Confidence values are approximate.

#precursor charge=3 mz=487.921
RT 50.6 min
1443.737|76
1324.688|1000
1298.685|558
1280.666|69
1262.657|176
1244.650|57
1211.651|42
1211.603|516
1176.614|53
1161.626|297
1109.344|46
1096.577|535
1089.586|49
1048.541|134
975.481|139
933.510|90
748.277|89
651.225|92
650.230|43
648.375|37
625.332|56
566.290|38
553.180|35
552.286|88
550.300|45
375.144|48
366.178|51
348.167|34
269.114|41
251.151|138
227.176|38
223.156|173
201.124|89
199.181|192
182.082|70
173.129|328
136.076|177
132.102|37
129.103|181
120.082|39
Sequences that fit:
- HLDISRDRLSSY, 0.99
Calculated monoisotopic mass: 1460.7372 Da
Explained intensity: 60%
Protein's organism: Homo sapiens
Observed mass: 1460.741 Da
Marked peaks:
  182.082 y1 +Y
  269.114 y2 +S
  625.332 y5 +RLS
  1096.577 y9
  1211.603 y10 +D
  1324.688 y11 +L
  251.151 b2 +HL
  366.178 b3 +D
  566.290 b5 +IS
  1280.666 b11
  348.167 b3-H2O
  1089.586 b9-NH3
  1176.614 b10-NH3
  1262.657 b11-H2O
  223.156 a2
  173.129 IS-CO internal
  201.124 IS internal
  136.076 imm(Y)

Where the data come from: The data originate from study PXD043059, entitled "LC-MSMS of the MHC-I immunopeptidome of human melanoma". Sample from Homo sapiens. Recorded for this sample: extract: MHC class I immunoprecipitated peptides. The workflow contained no protease digestion step. MS/MS acquired on orbitrap.